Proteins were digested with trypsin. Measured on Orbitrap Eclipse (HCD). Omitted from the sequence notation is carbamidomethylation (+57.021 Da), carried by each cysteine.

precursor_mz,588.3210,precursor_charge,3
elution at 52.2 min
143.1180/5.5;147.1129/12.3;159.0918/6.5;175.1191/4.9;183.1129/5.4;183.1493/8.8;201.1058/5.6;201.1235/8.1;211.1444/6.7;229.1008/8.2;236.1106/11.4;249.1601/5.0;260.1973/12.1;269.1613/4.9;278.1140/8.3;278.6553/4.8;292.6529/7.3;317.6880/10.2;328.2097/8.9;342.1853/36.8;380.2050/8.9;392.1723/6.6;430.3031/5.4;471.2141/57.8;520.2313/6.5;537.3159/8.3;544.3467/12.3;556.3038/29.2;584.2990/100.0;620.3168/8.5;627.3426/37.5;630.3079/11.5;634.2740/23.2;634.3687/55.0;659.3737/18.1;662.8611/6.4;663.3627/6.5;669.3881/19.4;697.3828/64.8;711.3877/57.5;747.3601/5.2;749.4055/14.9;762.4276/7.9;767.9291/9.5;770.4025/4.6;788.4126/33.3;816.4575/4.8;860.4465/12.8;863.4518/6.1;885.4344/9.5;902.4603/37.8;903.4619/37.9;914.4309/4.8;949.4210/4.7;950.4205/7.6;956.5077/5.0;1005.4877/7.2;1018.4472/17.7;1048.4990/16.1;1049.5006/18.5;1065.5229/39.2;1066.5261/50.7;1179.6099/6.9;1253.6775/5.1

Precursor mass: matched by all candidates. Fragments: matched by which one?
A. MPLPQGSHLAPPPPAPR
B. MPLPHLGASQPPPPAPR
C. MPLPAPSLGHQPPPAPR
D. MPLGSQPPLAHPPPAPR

It is C, MPLPAPSLGHQPPPAPR.

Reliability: near certain
Marked peaks: [(175.12, "y1"), (201.11, "a2"), (229.10, "b2"), (269.16, "y5^2"), (317.69, "y6^2"), (342.19, "b3"), (537.32, "y5"), (620.32, "internal-PSLGHQ"), (627.34, "y12^2"), (634.37, "y6"), (662.86, "y13^2"), (663.36, "y13^2 isotope"), (711.39, "y14^2"), (762.43, "y7"), (767.93, "y15^2"), (816.46, "y16^2"), (956.51, "y9"), (1253.68, "y12")]
Another precursor seems to contribute: KPCPFWSDINQCGR (3+), giving y3 392.17, y4 520.23, b5 630.31, y5 634.27, y6 747.36, y8 949.42, b8 1018.45